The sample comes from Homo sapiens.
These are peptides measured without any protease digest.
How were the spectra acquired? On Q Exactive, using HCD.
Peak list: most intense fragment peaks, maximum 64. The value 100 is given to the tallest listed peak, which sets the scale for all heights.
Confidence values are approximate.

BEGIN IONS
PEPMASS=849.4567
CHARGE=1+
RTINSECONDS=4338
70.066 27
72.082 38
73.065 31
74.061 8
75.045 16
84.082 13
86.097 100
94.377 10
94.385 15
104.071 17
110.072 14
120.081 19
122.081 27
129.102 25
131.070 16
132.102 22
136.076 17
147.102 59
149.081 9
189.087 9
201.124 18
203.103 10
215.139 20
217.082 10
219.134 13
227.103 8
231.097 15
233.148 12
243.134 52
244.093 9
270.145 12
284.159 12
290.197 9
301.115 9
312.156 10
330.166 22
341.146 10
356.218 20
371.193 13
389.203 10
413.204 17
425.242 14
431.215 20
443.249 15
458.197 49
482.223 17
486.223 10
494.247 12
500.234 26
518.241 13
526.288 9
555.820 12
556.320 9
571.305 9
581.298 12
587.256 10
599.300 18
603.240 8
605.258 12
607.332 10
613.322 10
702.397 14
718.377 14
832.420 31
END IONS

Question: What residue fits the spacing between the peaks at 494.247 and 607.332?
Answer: gap=113.085; residue=leucine or isoleucine (L/I); residue mass=113.084

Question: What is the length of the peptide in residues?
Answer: It contains 8 residues.

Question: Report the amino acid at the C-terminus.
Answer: That is leucine or isoleucine (L/I).

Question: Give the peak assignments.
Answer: 132.102 -> y1 | 219.134 -> y2 | 494.247 -> y5 | 607.332 -> y6 | 243.134 -> b2 | 356.218 -> b3 | 443.249 -> b4 | 201.124 -> y2-H2O | 389.203 -> y4-H2O | 425.242 -> b4-H2O | 526.288 -> b5-H2O | 613.322 -> b6-H2O | 215.139 -> a2 | 312.156 -> EIS-H2O internal | 330.166 -> EIS internal | 431.215 -> EIST internal | 74.061 -> immonium T | 86.097 -> immonium L/I

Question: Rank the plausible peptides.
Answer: LEISTSSL
How sure: 99%

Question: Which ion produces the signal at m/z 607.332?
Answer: The ion at m/z 607.332 is y6, corresponding to the last 6 residues (ISTSSL), charge 1+.

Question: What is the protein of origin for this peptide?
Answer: Aftiphilin (AFTPH, Q6ULP2), residues 860 to 867.